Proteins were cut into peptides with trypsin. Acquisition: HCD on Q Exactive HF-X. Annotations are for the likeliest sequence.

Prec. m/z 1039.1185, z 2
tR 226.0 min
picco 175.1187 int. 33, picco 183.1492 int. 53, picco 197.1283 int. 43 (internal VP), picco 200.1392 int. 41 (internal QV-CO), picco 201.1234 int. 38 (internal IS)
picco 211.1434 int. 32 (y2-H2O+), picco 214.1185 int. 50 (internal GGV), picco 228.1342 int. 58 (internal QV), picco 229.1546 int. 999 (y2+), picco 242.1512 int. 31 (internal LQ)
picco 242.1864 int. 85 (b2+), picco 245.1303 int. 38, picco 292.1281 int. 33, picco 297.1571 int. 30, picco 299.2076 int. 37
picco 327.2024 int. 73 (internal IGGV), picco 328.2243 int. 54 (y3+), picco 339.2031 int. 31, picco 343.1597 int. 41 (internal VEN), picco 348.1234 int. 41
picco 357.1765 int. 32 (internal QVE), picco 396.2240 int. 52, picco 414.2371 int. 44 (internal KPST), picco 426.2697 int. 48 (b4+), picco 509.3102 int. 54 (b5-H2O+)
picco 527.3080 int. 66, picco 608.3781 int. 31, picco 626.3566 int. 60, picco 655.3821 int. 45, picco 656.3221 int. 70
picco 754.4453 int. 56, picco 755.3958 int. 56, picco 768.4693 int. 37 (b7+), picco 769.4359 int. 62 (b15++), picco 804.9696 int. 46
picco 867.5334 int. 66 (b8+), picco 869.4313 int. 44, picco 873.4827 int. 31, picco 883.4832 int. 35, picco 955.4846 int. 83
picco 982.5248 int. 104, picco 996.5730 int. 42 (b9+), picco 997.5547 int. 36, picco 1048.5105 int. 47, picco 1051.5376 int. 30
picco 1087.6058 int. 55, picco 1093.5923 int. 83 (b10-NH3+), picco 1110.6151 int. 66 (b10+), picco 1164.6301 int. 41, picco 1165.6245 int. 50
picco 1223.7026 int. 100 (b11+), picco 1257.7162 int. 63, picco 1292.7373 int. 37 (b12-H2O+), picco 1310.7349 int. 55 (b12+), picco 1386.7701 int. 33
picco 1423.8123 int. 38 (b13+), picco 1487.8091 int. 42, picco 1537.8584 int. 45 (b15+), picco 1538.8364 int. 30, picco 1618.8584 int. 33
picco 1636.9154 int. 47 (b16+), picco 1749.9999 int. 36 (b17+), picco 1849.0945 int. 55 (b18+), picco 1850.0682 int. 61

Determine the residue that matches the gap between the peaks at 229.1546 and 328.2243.
A residue mass of 99.0684, that of valine (V), matches the observed gap of 99.0697.

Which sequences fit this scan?
IKPSTLQVENISIGGVLVPL - very high

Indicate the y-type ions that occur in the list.
y2 and y3.

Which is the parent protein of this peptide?
CB1 cannabinoid receptor-interacting protein 1 (CNRIP1, A0A8I4A2G0, Callithrix jacchus), residues 52 to 71.